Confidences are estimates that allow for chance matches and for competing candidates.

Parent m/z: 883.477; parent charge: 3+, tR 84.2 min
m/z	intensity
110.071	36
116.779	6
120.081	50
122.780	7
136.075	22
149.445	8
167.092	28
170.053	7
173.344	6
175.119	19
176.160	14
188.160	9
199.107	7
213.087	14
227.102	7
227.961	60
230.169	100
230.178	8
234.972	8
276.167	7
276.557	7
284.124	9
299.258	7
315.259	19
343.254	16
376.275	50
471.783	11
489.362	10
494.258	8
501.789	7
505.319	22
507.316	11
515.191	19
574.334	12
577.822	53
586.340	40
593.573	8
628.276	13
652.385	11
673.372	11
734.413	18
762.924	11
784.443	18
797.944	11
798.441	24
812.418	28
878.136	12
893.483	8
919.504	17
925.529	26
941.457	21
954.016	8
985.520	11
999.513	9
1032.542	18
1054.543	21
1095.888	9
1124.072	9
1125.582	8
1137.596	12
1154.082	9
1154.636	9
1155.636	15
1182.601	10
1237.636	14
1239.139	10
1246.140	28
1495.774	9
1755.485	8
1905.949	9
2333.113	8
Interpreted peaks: 230.169 whole tag; 577.822 b(8)²⁺; 376.275 y(1); 120.081 Imm-F; 586.340 b(3); 812.418 y(4); 925.529 b(6)-NH3; 505.319 y(2); 1054.543 y(6); 941.457 y(5); 315.259 a(1); 343.254 b(1); 673.372 b(4); 652.385 y(3); 471.783 b(6)²⁺; 797.944 b(13)²⁺; 1182.601 y(8); 1154.636 b(8); 284.124 internal PDA; 1125.582 y(7)
Proposed peptide: (tmt)-LQDSIRPDAIQGALEC(cam)FEK(tmt) - 0.99
Molecular formula: C110[13C]8H192N28[15N]2O36S
Backbone bonds with an ion: 13 of 18

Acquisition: The biological material was derived from Drosophila melanogaster. Sample details: material: embryos; time: 18-24 h after egg laying; extract: anti-HA immunoprecipitation; mixed conditions: BRWD3-HA IP and Oregon-R control IP, 3 replicates each. For digestion, trypsin was used. Setup: Orbitrap Fusion, HCD.